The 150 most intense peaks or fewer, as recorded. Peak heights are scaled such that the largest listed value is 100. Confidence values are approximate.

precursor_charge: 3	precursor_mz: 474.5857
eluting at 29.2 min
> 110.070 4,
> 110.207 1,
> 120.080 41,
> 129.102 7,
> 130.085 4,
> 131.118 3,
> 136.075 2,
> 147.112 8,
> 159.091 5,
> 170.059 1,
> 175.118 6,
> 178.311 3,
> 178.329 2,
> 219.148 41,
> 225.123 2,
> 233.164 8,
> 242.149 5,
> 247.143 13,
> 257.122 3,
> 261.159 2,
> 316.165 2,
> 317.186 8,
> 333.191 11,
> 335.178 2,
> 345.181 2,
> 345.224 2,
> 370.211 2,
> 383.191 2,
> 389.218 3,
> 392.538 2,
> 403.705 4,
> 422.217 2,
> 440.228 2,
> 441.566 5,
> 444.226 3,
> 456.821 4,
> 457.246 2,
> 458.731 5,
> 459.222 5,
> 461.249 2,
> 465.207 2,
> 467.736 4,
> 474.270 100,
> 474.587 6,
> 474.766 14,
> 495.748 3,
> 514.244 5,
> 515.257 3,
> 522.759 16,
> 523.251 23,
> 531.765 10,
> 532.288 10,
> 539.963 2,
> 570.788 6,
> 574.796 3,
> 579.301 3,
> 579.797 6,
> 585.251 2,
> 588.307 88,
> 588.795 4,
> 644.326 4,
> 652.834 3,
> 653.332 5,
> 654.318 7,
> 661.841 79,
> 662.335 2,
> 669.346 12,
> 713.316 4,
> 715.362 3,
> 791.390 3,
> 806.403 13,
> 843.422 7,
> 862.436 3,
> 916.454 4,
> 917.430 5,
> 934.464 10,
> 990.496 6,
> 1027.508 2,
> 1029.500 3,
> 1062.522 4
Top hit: VFLQQHHAQWK, probability 99%
Mods: none | Formula: C67H96N20O15 | Matched intensity: 64% | Bond coverage: 10 of 10 | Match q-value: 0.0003 | Measured neutral mass: 1420.735 Da | Order taken from the database: none
Ions assigned: 110.070 [Imm-H], 120.080 [Imm-F], 129.102 [y1-H2O], 130.085 [y1-NH3], 147.112 [y1], 159.091 [Imm-W], 219.148 [a2], 233.164 [int FL-CO], 242.149 [int LQ], 247.143 [b2], 257.122 [int QQ], 261.159 [int FL], 316.165 [y2-NH3], 333.191 [y2], 335.178 [y5++], 370.211 [int LQQ], 389.218 [int FLQ], 392.538 [y9+++], 403.705 [y6++], 441.566 [y10+++], 444.226 [y3-NH3], 459.222 [y7-NH3++], 461.249 [y3], 467.736 [y7++], 474.587 [p+++], 515.257 [y4-NH3], 523.251 [y8-NH3++], 531.765 [y8++], 532.288 [y4], 579.797 [y9-NH3++], 588.307 [y9++], 653.332 [y10-NH3++], 661.841 [y10++], 669.346 [y5], 806.403 [y6], 917.430 [y7-NH3], 934.464 [y7], 1062.522 [y8]

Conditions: Species listed for the study: Yarrowia lipolytica and Rhodotorula toruloides. The sample: strain: IFO0880; material: cells; method: label-free data-dependent acquisition, Orbitrap Fusion Lumos. Proteolysis was carried out with trypsin. Fragmentation technique: HCD.